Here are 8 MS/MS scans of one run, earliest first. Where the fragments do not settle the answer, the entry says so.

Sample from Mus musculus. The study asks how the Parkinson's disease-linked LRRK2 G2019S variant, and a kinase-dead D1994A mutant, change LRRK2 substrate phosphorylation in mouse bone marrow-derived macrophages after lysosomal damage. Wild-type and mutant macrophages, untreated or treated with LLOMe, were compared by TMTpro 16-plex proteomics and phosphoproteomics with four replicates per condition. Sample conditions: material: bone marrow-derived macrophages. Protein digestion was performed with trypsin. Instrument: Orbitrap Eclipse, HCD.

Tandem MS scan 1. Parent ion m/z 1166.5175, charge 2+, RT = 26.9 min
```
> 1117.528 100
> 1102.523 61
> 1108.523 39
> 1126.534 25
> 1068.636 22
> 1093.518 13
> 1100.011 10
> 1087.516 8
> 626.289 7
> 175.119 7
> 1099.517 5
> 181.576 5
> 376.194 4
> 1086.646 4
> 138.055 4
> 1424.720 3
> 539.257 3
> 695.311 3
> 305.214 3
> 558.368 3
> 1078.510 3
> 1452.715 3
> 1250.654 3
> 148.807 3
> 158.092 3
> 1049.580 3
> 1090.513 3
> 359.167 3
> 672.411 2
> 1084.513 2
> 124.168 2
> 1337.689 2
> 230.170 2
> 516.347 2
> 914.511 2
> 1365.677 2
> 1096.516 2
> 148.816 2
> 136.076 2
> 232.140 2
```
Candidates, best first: {"[+304.2071]-PRNQGGYGGSSSSS[+79.9663]SYGSGR": "80%", "[+304.2071]-PRNQGGYGGSSSS[+79.9663]SSYGSGR": "15%"}
The fragments leave the site open.
Source protein: Heterogeneous nuclear ribonucleoprotein A1 (Hnrnpa1, P49312)
Interpreted peaks for the first candidate:
```
> 1117.528 100 precursor-H3PO4^2+
> 1102.523 61 unknown
> 1108.523 39 unknown
> 1126.534 25 unknown
> 1068.636 22 unknown
> 1093.518 13 unknown
> 1100.011 10 unknown
> 1087.516 8 unknown
> 626.289 7 y6
> 175.119 7 y1
> 1099.517 5 unknown
> 181.576 5 unknown
> 376.194 4 y4
> 1086.646 4 unknown
> 138.055 4 unknown
> 1424.720 3 a12
> 539.257 3 y5
> 695.311 3 y7-H3PO4
> 305.214 3 cleaved tag
> 558.368 3 b2
> 1078.510 3 unknown
> 1452.715 3 b12
> 1250.654 3 unknown
> 148.807 3 unknown
> 158.092 3 y1-NH3
> 1049.580 3 unknown
> 1090.513 3 unknown
> 359.167 3 y4-NH3
> 672.411 2 b3
> 1084.513 2 unknown
> 124.168 2 unknown
> 1337.689 2 a11
> 230.170 2 unknown
> 516.347 2 unknown
> 914.511 2 b6
> 1365.677 2 b11
> 1096.516 2 unknown
> 148.816 2 unknown
> 136.076 2 imm. Y
> 232.140 2 y2
```

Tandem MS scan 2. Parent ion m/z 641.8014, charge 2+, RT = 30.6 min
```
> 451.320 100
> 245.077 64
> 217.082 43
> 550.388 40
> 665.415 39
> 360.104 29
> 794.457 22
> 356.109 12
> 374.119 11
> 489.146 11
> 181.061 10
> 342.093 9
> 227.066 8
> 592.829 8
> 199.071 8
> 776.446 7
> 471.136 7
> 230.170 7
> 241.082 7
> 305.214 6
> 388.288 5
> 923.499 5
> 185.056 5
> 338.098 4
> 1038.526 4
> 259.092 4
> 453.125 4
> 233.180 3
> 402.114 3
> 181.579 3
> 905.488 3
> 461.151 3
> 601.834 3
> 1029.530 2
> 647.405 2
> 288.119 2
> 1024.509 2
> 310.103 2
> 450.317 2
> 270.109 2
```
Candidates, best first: {"EDEDEDVK[+304.2071]": "99%"}
Mods: a TMTpro tag on K8; Explained intensity: 82%; Cleavages seen: 6 of 7
Interpreted peaks:
```
> 451.320 100 y1
> 245.077 64 b2
> 217.082 43 a2
> 550.388 40 y2
> 665.415 39 y3
> 360.104 29 internal DED
> 794.457 22 y4
> 356.109 12 b3-H2O
> 374.119 11 b3
> 489.146 11 b4
> 181.061 10 unknown
> 342.093 9 internal DED-H2O
> 227.066 8 b2-H2O
> 592.829 8 unknown
> 199.071 8 unknown
> 776.446 7 y4-H2O
> 471.136 7 b4-H2O
> 230.170 7 unknown
> 241.082 7 unknown
> 305.214 6 cleaved tag
> 388.288 5 unknown
> 923.499 5 unknown
> 185.056 5 unknown
> 338.098 4 unknown
> 1038.526 4 y6
> 259.092 4 unknown
> 453.125 4 unknown
> 233.180 3 unknown
> 402.114 3 unknown
> 181.579 3 unknown
> 905.488 3 unknown
> 461.151 3 a4
> 601.834 3 unknown
> 1029.530 2 unknown
> 647.405 2 y3-H2O
> 288.119 2 unknown
> 1024.509 2 unknown
> 310.103 2 unknown
> 450.317 2 unknown
> 270.109 2 unknown
```

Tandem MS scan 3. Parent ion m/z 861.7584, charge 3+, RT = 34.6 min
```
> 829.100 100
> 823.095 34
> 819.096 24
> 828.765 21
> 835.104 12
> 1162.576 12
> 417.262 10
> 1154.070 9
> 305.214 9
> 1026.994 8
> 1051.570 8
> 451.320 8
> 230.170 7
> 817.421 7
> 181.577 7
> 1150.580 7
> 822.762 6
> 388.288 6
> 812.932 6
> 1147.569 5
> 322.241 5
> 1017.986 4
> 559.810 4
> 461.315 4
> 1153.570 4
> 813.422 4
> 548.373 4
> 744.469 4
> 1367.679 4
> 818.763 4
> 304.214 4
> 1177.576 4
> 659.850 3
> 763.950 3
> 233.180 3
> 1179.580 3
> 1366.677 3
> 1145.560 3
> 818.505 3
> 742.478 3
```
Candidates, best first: {"[+304.2071]-RSLTSSDDAESS[+79.9663]EPERK[+304.2071] as its M+1 isotope": "50%", "[+304.2071]-RSLTSSDDAES[+79.9663]SEPERK[+304.2071] as its M+1 isotope": "40%"}
The fragments leave the site open.
Source protein: Biorientation of chromosomes in cell division protein 1-like 1 (Bod1l, E9Q6J5)
Interpreted peaks for the first candidate:
```
> 829.100 100 precursor-H3PO4^3+ isotope
> 823.095 34 unknown
> 819.096 24 unknown
> 828.765 21 precursor-H3PO4^3+
> 835.104 12 unknown
> 1162.576 12 unknown
> 417.262 10 y4^2+
> 1154.070 9 unknown
> 305.214 9 cleaved tag
> 1026.994 8 unknown
> 1051.570 8 b7
> 451.320 8 y1
> 230.170 7 unknown
> 817.421 7 unknown
> 181.577 7 unknown
> 1150.580 7 unknown
> 822.762 6 unknown
> 388.288 6 unknown
> 812.932 6 unknown
> 1147.569 5 unknown
> 322.241 5 unknown
> 1017.986 4 unknown
> 559.810 4 y7-H3PO4^2+
> 461.315 4 b1
> 1153.570 4 unknown
> 813.422 4 unknown
> 548.373 4 unknown
> 744.469 4 b4-H2O
> 1367.679 4 b10 isotope
> 818.763 4 unknown
> 304.214 4 y2^2+
> 1177.576 4 unknown
> 659.850 3 y9-H3PO4^2+
> 763.950 3 unknown
> 233.180 3 unknown
> 1179.580 3 unknown
> 1366.677 3 b10
> 1145.560 3 unknown
> 818.505 3 unknown
> 742.478 3 unknown
```

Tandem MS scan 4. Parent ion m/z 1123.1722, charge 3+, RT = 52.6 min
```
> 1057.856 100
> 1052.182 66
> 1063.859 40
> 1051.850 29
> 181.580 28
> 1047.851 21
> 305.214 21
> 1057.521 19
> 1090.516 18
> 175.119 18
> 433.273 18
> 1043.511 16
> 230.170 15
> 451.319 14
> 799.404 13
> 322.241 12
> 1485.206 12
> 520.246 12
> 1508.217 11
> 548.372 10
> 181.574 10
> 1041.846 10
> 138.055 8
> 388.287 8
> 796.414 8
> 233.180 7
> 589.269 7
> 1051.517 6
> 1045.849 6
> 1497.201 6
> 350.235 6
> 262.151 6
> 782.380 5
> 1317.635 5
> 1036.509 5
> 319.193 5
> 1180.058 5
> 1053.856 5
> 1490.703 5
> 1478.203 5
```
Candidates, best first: {"[+304.2071]-QYAENYTRPSS[+79.9663]RNSASATTPLS[+79.9663]GNSSR as its M+1 isotope": "15%", "[+304.2071]-QYAENYT[+79.9663]RPSSRNSASATTPLS[+79.9663]GNSSR as its M+1 isotope": "15%", "[+304.2071]-QYAENYTRPS[+79.9663]SRNSASATTPLS[+79.9663]GNSSR as its M+1 isotope": "15%", "[+304.2071]-QYAENY[+79.9663]TRPSSRNSASATTPLS[+79.9663]GNSSR as its M+1 isotope": "15%"}
The fragments leave the site open.
Interpreted peaks for the first candidate:
```
> 1057.856 100 unknown
> 1052.182 66 unknown
> 1063.859 40 unknown
> 1051.850 29 unknown
> 181.580 28 unknown
> 1047.851 21 unknown
> 305.214 21 cleaved tag
> 1057.521 19 unknown
> 1090.516 18 unknown
> 175.119 18 y1
> 433.273 18 b1
> 1043.511 16 unknown
> 230.170 15 unknown
> 451.319 14 unknown
> 799.404 13 y8-H3PO4
> 322.241 12 unknown
> 1485.206 12 unknown
> 520.246 12 y5
> 1508.217 11 unknown
> 548.372 10 unknown
> 181.574 10 unknown
> 1041.846 10 unknown
> 138.055 8 unknown
> 388.287 8 unknown
> 796.414 8 b4
> 233.180 7 unknown
> 589.269 7 y6-H3PO4
> 1051.517 6 unknown
> 1045.849 6 unknown
> 1497.201 6 unknown
> 350.235 6 unknown
> 262.151 6 y2
> 782.380 5 unknown
> 1317.635 5 y14-H3PO4
> 1036.509 5 unknown
> 319.193 5 unknown
> 1180.058 5 unknown
> 1053.856 5 unknown
> 1490.703 5 unknown
> 1478.203 5 unknown
```

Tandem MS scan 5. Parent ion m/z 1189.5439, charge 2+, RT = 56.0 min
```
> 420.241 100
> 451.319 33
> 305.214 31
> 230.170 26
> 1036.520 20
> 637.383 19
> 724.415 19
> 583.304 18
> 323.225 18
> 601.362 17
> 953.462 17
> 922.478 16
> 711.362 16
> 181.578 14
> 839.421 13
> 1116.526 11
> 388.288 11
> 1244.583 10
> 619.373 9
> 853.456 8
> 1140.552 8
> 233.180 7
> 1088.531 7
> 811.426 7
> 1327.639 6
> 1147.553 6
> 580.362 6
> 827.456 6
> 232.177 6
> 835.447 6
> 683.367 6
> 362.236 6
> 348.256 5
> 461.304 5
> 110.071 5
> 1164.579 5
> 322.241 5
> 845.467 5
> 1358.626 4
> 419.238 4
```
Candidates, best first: {"[+304.2071]-NYQQNYQNS[+79.9663]ESGEK[+304.2071] as its M+1 isotope": "55%", "[+304.2071]-N[+0.9840]Y[+79.9663]QQNYQNSESGEK[+304.2071]": "20%"}
Interpreted peaks for the first candidate:
```
> 420.241 100 unknown
> 451.319 33 y1
> 305.214 31 cleaved tag
> 230.170 26 unknown
> 1036.520 20 y7-H3PO4
> 637.383 19 y3
> 724.415 19 y4
> 583.304 18 unknown
> 323.225 18 unknown
> 601.362 17 unknown
> 953.462 17 unknown
> 922.478 16 y6-H3PO4
> 711.362 16 unknown
> 181.578 14 unknown
> 839.421 13 unknown
> 1116.526 11 unknown
> 388.288 11 unknown
> 1244.583 10 unknown
> 619.373 9 y3-H2O
> 853.456 8 y5
> 1140.552 8 unknown
> 233.180 7 unknown
> 1088.531 7 unknown
> 811.426 7 unknown
> 1327.639 6 y9-H3PO4
> 1147.553 6 unknown
> 580.362 6 y2
> 827.456 6 unknown
> 232.177 6 unknown
> 835.447 6 y5-H2O
> 683.367 6 unknown
> 362.236 6 unknown
> 348.256 5 unknown
> 461.304 5 unknown
> 110.071 5 unknown
> 1164.579 5 y8-H3PO4
> 322.241 5 unknown
> 845.467 5 unknown
> 1358.626 4 unknown
> 419.238 4 unknown
```

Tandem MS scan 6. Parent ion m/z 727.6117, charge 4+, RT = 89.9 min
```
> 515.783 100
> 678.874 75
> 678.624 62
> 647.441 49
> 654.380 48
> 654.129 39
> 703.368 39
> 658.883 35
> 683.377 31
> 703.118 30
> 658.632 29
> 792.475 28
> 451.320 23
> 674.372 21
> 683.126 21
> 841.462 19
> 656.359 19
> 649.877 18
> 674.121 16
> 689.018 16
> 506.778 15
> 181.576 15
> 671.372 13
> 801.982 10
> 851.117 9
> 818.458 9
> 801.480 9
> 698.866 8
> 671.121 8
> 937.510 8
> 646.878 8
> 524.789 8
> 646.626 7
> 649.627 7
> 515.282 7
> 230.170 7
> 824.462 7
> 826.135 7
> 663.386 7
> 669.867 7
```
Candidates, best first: {"[+304.2071]-GS[+79.9663]LSRSSS[+79.9663]PVTELTARS[+79.9663]PVK[+304.2071]": "10%", "[+304.2071]-GSLS[+79.9663]RSSS[+79.9663]PVTELTARS[+79.9663]PVK[+304.2071]": "10%", "[+304.2071]-GSLSRS[+79.9663]SS[+79.9663]PVTELTARS[+79.9663]PVK[+304.2071]": "5%"}
The fragments leave the site open.
Interpreted peaks for the first candidate:
```
> 515.783 100 unknown
> 678.874 75 unknown
> 678.624 62 unknown
> 647.441 49 y3
> 654.380 48 unknown
> 654.129 39 unknown
> 703.368 39 precursor-H3PO4^4+ isotope
> 658.883 35 unknown
> 683.377 31 unknown
> 703.118 30 precursor-H3PO4^4+
> 658.632 29 unknown
> 792.475 28 y12-H3PO4^2+
> 451.320 23 y1
> 674.372 21 unknown
> 683.126 21 unknown
> 841.462 19 y12^2+
> 656.359 19 unknown
> 649.877 18 unknown
> 674.121 16 unknown
> 689.018 16 unknown
> 506.778 15 unknown
> 181.576 15 unknown
> 671.372 13 unknown
> 801.982 10 unknown
> 851.117 9 unknown
> 818.458 9 unknown
> 801.480 9 unknown
> 698.866 8 unknown
> 671.121 8 unknown
> 937.510 8 unknown
> 646.878 8 unknown
> 524.789 8 unknown
> 646.626 7 unknown
> 649.627 7 unknown
> 515.282 7 unknown
> 230.170 7 unknown
> 824.462 7 unknown
> 826.135 7 unknown
> 663.386 7 unknown
> 669.867 7 unknown
```

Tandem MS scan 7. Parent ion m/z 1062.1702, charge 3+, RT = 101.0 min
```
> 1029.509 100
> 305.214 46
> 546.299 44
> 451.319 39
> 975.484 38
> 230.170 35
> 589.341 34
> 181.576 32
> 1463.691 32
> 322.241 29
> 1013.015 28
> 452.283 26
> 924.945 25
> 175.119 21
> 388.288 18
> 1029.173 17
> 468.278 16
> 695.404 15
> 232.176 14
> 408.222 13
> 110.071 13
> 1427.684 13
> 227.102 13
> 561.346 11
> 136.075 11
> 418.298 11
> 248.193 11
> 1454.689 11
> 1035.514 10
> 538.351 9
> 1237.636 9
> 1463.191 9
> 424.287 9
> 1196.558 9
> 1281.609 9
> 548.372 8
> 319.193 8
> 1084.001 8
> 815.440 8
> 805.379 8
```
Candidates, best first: {"[+304.2071]-YGGIS[+79.9663]TASVDFEQPTRDGLGSDNIGSR as its M+1 isotope": "60%", "[+304.2071]-YGGIST[+79.9663]ASVDFEQPTRDGLGSDNIGSR as its M+1 isotope": "20%", "[+304.2071]-YGGISTAS[+79.9663]VDFEQPTRDGLGSDNIGSR as its M+1 isotope": "10%"}
The fragments leave the site open.
Source protein: RNA-binding protein 10 (Rbm10, Q99KG3)
Interpreted peaks for the first candidate:
```
> 1029.509 100 precursor-H3PO4^3+ isotope
> 305.214 46 cleaved tag
> 546.299 44 y5
> 451.319 39 unknown
> 975.484 38 y10
> 230.170 35 unknown
> 589.341 34 unknown
> 181.576 32 unknown
> 1463.691 32 unknown
> 322.241 29 unknown
> 1013.015 28 unknown
> 452.283 26 unknown
> 924.945 25 y17^2+
> 175.119 21 y1
> 388.288 18 unknown
> 1029.173 17 precursor-H3PO4^3+
> 468.278 16 b1
> 695.404 15 b4
> 232.176 14 unknown
> 408.222 13 unknown
> 110.071 13 unknown
> 1427.684 13 y14-NH3
> 227.102 13 unknown
> 561.346 11 unknown
> 136.075 11 imm. Y
> 418.298 11 unknown
> 248.193 11 unknown
> 1454.689 11 unknown
> 1035.514 10 unknown
> 538.351 9 unknown
> 1237.636 9 b10-H3PO4
> 1463.191 9 unknown
> 424.287 9 unknown
> 1196.558 9 unknown
> 1281.609 9 unknown
> 548.372 8 unknown
> 319.193 8 unknown
> 1084.001 8 unknown
> 815.440 8 unknown
> 805.379 8 y8
```

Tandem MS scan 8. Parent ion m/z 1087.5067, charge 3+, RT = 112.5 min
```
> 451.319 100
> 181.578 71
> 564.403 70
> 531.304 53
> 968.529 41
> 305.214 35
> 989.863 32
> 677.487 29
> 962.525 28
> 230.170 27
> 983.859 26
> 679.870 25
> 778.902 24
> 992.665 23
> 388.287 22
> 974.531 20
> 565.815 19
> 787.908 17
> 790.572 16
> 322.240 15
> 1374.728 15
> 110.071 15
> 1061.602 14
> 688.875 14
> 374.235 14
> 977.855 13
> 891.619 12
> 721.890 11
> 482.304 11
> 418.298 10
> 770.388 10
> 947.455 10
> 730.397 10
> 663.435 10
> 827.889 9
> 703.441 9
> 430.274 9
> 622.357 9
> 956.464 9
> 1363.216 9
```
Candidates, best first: {"[+304.2071]-LRERSDS[+79.9663]LDTDS[+79.9663]S[+79.9663]M[+15.9949]DTTLILK[+304.2071]": "70%", "[+304.2071]-LRERSDS[+79.9663]LDT[+79.9663]DS[+79.9663]SM[+15.9949]DTTLILK[+304.2071]": "10%", "[+304.2071]-LRERSDS[+79.9663]LDT[+79.9663]DSS[+79.9663]M[+15.9949]DTTLILK[+304.2071]": "10%"}
The fragments leave the site open.
Source protein: Centrosomal protein of 170 kDa (Cep170, Q6A065)
Interpreted peaks for the first candidate:
```
> 451.319 100 y1
> 181.578 71 unknown
> 564.403 70 y2
> 531.304 53 b6^2+
> 968.529 41 unknown
> 305.214 35 cleaved tag
> 989.863 32 unknown
> 677.487 29 y3
> 962.525 28 unknown
> 230.170 27 unknown
> 983.859 26 unknown
> 679.870 25 b9-H3PO4^2+
> 778.902 24 unknown
> 992.665 23 y6
> 388.287 22 unknown
> 974.531 20 unknown
> 565.815 19 b7-H3PO4^2+
> 787.908 17 b11-H3PO4^2+
> 790.572 16 y4
> 322.240 15 unknown
> 1374.728 15 unknown
> 110.071 15 unknown
> 1061.602 14 b6
> 688.875 14 unknown
> 374.235 14 unknown
> 977.855 13 unknown
> 891.619 12 y5
> 721.890 11 unknown
> 482.304 11 unknown
> 418.298 10 b1
> 770.388 10 unknown
> 947.455 10 unknown
> 730.397 10 b10-H3PO4^2+
> 663.435 10 unknown
> 827.889 9 b11-H2O^2+
> 703.441 9 b3
> 430.274 9 b4^2+
> 622.357 9 b8-H3PO4^2+
> 956.464 9 unknown
> 1363.216 9 unknown
```